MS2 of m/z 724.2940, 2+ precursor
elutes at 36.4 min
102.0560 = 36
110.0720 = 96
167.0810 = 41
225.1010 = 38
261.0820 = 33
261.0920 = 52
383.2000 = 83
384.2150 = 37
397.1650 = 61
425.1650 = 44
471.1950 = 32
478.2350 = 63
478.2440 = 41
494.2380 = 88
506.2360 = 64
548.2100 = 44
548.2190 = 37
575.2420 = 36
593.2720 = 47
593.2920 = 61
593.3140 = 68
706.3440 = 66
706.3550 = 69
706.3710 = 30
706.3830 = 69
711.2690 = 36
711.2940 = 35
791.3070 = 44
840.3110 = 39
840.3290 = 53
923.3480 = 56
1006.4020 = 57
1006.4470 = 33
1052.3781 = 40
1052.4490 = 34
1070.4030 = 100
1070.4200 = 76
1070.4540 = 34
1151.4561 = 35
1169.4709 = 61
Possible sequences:
1) REM[Oxidation]DYETEVEM (99%)
Theoretical neutral mass: 1446.5643 Da
Mass error: +6.3 ppm
Explained intensity: 23%
Cleavages seen: 5 of 10
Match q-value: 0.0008
Protein: Nuclear pore complex protein Nup160 (NUP160, Q12769)
Position in protein: 677-687
Organism: Homo sapiens
Observed mass: 1446.573 Da
Residues whose order the peaks leave open: R1-D4, T7-E8, E10-M11
Peak annotations: {"y2-18": 261.09, "b4": 548.21, "b5": 711.27, "b6": 840.31, "b7-18": 923.35, "b8-64": 1006.40, "b8": 1070.40, "b9-18": 1151.46, "b9": 1169.47}

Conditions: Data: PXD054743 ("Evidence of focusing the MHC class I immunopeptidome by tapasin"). Source species: Homo sapiens. The study asks whether the peptide-editing chaperone tapasin focuses the MHC class I peptide repertoire toward high-affinity ligands. MHC class I peptides were eluted from 721.220 cells engineered to express tapasin and one of three closely related allomorphs: HLA-B*44:02 (tapasin dependent), HLA-B*44:05 (tapasin independent) or HLA-B*44:05 W147A (tapasin dependent). The peptides of each line were fractionated into pools and analysed by mass spectrometry. Conditions of this sample: strain: LCL 721.220; material: B-lymphoblast cell line; genotype: HLA-B*44:05 with tapasin; extract: MHC class I immunoaffinity purified peptides, acid eluted; fraction: 4. The experiment did not involve protease digestion of the sample. Data acquired on TripleTOF 5600.